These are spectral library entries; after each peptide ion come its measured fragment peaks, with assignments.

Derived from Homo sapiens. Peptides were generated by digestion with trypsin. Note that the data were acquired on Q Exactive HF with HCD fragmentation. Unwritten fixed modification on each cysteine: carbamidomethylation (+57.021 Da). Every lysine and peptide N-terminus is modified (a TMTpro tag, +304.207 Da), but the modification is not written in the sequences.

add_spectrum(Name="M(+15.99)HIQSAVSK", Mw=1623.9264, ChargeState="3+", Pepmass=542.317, ions=[(538.353, 100, "y2"), (923.566, 68), (589.310, 67, "b2"), (929.587, 50), (525.312, 47, "b2-CH4SO"), (451.321, 46, "y1"), (281.161, 44), (928.587, 43), (637.422, 42, "y3"), (295.158, 40, "b2^2"), (922.569, 35), (337.703, 34), (795.491, 33, "y5"), (404.283, 30), (110.072, 30, "imm(H)"), (305.215, 28, "cleaved tag"), (452.250, 28, "b1"), (415.730, 24, "b4^2"), (680.428, 24), (708.459, 21, "y4"), (230.171, 19), (450.240, 19, "b5-H2O^2"), (927.584, 18), (383.730, 18), (459.246, 17, "b5^2"), (552.369, 16), (351.701, 16, "b3^2"), (926.579, 15), (388.252, 15), (418.241, 15), (702.396, 14, "b3"), (233.181, 14), (213.257, 14), (532.343, 13), (101.071, 13, "imm(Q)"), (263.159, 12), (497.316, 12), (249.162, 12), (906.531, 11, "y6-NH3"), (485.759, 11, "b6-H2O^2")])
Conf.: high, 99%